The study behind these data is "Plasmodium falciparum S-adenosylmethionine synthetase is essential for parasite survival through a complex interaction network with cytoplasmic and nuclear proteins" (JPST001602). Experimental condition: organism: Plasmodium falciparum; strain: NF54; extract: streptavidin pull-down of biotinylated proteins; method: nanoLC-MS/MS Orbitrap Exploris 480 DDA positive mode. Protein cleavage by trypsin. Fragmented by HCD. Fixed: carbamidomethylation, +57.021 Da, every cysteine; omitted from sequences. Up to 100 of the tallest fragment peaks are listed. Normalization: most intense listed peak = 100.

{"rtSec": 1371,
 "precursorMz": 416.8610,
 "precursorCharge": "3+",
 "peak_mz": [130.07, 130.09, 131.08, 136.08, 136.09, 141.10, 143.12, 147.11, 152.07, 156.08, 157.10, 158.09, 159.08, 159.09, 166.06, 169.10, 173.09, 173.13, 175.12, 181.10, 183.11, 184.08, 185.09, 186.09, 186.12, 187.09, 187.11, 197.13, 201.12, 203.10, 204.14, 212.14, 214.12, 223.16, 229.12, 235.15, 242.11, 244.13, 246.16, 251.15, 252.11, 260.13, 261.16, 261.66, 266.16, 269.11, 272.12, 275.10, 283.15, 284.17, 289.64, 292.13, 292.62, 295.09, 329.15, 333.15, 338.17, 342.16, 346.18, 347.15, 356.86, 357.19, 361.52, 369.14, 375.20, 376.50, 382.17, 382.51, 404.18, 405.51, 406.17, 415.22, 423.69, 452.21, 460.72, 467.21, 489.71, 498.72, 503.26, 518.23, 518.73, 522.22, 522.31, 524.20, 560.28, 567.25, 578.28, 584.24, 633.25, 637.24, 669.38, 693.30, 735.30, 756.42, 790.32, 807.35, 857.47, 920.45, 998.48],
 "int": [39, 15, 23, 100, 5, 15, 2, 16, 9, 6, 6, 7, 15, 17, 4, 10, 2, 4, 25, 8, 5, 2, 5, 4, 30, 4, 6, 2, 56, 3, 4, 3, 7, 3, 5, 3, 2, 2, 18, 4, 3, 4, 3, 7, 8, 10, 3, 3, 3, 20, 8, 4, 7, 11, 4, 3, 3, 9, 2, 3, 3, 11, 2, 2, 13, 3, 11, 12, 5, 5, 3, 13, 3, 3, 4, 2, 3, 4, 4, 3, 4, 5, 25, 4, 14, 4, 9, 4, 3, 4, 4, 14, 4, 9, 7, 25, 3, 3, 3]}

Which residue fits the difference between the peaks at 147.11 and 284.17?
A residue mass of 137.06, that of histidine (H), matches the observed gap of 137.06.

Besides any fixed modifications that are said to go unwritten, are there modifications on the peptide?
Nope.

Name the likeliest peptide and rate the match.
NVDINDYMHK
Match confidence: 99%

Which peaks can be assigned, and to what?
130.09,y1-NH3
136.08,Imm-Y
147.11,y1
186.12,a2
214.12,b2
266.16,y2-H2O
284.17,y2
289.64,y4(2+)
329.15,b3
347.15,y5(2+)
404.18,y6(2+)
415.22,y3
452.21,y7-NH3(2+)
460.72,y7(2+)
518.23,y8(2+)
518.73,y8(2+) iso1
578.28,y4
693.30,y5
790.32,y6-NH3
807.35,y6

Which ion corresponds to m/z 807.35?
The annotation at m/z 807.35 is y6, which stands for the last 6 residues (NDYMHK), charge 1+.

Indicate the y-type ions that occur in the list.
y1, y2, y3, y4, y5, y6, y7 and y8.

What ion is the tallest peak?
m/z 136.08 is assigned as Imm-Y, that is, the immonium ion of tyrosine.

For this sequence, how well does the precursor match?
The expected m/z is 416.8608, making the error +0.6 ppm.